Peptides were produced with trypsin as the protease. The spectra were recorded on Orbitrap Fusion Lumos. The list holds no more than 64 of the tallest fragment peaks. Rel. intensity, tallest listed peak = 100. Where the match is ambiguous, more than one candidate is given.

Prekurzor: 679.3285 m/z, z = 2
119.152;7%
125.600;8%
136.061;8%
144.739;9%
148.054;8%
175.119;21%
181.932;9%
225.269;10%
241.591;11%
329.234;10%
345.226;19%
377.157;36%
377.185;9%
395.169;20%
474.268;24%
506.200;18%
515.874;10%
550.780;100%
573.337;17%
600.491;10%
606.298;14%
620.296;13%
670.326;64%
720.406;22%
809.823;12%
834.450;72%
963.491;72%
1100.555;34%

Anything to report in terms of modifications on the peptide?
No, none.

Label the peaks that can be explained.
y_9++ (550.78), y_7+ (834.45), y_8+ (963.49), p-H2O++ (670.33), b_3-H2O+ (377.16), y_9+ (1100.56), y_4+ (474.27), y_6+ (720.41), y_1+ (175.12), b_3+ (395.17), y_3+ (345.23), b_4-H2O+ (506.20), y_5+ (573.34), y_10-NH3++ (606.30)

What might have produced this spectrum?
EQHENFVEVAR 0.99